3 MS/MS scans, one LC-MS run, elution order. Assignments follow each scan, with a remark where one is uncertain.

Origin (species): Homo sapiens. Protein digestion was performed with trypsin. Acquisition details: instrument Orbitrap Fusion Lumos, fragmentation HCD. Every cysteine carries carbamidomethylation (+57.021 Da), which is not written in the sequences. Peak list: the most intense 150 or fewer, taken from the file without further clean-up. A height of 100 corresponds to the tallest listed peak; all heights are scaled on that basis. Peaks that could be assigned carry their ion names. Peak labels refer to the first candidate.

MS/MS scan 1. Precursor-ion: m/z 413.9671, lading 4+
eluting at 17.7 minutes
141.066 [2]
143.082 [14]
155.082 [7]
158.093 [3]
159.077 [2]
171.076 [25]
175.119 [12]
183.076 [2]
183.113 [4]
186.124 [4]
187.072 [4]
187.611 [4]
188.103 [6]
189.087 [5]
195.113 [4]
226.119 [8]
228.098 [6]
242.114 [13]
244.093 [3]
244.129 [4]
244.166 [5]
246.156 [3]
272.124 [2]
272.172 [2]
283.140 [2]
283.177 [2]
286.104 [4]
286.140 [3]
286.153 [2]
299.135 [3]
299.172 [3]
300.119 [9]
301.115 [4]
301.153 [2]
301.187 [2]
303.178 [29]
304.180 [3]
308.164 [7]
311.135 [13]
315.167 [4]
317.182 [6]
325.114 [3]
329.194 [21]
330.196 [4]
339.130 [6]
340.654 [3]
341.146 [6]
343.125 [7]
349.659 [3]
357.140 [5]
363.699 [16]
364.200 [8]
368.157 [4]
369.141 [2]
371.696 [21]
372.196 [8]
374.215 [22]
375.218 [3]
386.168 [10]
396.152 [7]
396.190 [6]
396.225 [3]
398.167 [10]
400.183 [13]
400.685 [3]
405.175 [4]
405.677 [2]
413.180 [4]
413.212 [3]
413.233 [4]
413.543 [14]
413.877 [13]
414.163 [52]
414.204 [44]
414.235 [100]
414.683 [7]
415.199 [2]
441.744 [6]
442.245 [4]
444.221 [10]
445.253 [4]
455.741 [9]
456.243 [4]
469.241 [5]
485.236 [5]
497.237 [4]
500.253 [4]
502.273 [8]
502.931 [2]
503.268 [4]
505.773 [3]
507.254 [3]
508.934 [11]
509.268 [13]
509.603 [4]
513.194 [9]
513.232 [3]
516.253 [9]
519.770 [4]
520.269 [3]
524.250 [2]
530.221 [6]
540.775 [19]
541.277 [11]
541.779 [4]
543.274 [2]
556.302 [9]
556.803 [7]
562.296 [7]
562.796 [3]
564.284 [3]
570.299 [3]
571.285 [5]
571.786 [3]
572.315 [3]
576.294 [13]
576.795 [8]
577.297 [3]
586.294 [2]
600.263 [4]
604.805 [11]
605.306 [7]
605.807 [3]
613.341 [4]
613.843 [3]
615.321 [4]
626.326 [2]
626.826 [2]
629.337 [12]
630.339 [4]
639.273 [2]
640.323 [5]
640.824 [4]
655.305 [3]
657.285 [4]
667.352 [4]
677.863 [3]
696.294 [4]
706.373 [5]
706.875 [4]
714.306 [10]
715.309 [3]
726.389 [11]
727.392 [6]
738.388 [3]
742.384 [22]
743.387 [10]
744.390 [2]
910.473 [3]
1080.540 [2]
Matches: no peptide assigned

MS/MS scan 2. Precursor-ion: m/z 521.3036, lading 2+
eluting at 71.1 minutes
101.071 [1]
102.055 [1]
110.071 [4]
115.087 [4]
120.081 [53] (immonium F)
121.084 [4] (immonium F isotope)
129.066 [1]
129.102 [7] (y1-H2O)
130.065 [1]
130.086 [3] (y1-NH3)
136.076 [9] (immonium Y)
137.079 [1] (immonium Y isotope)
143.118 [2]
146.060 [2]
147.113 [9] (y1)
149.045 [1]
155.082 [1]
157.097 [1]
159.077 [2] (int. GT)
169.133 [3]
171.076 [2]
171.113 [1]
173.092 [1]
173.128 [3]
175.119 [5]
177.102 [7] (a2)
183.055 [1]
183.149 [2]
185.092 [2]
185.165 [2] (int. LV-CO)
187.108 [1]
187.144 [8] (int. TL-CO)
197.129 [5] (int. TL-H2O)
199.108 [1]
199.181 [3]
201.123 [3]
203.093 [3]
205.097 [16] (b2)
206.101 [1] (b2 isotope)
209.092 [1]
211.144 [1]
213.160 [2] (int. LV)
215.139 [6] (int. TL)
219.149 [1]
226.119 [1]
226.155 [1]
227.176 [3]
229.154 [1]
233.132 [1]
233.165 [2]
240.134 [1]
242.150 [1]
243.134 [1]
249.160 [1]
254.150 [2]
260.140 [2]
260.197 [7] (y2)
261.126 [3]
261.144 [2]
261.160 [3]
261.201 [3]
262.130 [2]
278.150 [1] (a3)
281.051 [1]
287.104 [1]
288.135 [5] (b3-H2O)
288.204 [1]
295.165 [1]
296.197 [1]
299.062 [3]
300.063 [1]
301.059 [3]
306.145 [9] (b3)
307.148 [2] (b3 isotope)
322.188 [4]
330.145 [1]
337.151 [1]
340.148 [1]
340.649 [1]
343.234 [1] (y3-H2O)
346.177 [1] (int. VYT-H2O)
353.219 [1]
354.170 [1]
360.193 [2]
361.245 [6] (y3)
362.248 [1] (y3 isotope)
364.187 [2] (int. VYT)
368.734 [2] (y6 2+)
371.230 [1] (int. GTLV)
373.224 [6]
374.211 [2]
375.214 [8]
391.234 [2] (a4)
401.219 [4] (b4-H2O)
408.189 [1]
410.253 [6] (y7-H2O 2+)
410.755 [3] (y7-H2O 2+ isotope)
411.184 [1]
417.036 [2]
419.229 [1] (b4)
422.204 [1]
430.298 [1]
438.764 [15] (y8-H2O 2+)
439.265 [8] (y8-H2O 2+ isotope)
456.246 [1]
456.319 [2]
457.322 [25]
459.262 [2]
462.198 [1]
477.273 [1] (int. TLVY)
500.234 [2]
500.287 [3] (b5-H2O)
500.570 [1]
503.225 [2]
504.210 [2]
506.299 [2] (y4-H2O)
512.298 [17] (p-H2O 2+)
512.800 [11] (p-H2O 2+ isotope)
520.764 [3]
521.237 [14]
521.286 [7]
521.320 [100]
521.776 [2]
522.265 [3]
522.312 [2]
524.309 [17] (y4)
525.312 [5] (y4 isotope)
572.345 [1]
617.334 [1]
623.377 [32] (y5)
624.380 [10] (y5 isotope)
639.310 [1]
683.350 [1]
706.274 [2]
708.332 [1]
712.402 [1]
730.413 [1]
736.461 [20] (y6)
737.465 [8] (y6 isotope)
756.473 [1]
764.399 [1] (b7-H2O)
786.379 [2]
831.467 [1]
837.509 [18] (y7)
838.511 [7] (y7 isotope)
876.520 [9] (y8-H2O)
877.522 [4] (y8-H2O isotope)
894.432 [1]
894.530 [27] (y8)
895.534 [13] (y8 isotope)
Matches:
- FGTLVYTIK - 99%
Modified residues: none; Monoisotopic mass: 1040.5906 Da; Error: +1.9 ppm; Cleavages seen: 8 of 8; Termini: one end was not made by the enzyme

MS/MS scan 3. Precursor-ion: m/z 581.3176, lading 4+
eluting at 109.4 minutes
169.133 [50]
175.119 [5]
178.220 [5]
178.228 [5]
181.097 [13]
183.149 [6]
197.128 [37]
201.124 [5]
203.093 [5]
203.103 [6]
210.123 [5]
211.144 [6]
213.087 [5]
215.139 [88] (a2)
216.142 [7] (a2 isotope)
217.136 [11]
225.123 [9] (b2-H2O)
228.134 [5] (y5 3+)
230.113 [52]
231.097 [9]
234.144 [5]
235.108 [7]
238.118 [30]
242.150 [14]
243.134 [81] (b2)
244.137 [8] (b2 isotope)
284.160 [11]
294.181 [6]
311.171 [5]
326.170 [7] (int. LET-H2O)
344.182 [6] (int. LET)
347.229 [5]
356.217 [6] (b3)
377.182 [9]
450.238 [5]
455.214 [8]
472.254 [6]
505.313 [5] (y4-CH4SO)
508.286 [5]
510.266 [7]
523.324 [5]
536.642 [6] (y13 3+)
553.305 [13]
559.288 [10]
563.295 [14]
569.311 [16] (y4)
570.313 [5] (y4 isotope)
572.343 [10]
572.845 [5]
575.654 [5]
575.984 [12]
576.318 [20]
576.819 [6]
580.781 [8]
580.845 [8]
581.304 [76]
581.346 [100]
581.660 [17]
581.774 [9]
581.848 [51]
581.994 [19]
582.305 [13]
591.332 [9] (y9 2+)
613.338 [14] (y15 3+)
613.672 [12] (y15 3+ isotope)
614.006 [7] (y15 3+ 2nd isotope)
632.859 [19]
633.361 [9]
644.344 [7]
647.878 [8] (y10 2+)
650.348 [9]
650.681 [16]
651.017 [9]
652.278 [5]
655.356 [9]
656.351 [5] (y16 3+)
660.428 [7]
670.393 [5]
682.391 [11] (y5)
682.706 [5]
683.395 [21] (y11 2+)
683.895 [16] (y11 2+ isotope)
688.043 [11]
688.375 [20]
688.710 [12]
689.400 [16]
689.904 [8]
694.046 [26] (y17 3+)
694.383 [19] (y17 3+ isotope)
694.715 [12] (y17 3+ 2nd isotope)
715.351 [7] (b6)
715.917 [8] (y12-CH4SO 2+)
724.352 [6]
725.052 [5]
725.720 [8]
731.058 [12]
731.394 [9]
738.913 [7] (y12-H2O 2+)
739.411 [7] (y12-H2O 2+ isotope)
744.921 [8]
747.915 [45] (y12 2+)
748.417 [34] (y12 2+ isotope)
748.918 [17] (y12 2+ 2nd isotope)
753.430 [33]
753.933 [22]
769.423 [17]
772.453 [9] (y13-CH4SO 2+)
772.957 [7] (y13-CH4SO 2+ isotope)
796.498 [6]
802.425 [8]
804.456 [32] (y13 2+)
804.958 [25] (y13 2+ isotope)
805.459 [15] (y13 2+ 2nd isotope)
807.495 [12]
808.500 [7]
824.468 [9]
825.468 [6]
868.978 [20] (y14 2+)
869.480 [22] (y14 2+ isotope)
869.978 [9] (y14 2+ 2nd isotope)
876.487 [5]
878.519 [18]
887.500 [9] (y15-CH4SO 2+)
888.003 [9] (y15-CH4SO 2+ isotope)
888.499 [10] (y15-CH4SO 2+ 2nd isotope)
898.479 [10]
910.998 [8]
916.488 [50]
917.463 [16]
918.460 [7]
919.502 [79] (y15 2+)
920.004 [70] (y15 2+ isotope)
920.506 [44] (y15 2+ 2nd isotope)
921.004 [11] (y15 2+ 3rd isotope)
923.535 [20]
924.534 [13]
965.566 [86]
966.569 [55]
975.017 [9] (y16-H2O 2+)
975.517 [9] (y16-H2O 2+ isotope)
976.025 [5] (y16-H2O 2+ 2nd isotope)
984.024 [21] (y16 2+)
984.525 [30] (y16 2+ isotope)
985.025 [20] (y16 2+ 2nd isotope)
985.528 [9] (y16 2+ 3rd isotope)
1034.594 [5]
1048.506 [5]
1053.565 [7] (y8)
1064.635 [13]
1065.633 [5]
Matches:
- LQ(+0.98)LETEIEALKEELLFM(+15.99)KK - 95%
Modified residues: deamidation on Q2 and oxidation on M17; Monoisotopic mass: 2321.2440 Da; Error: -1.2 ppm; Cleavages seen: 12 of 18